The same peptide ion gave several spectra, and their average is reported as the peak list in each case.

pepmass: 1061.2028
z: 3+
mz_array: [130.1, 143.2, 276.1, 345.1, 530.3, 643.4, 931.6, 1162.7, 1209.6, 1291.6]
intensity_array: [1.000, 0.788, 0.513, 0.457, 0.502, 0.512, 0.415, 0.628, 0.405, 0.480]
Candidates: {"GLSVDFKEPQVAEFDDLEEDKFLNAVVK": "60%"}
Annotation:
mz,ion
130.1,y1-NH3 or b3++
143.2,a2
345.1,y3
530.3,y5
643.4,y6
1162.7,y10
1291.6,y11

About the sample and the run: Species: Zea mays. Fragment ions were generated by HCD. Low-resolution MS/MS; allow 0.5 m/z on fragment masses.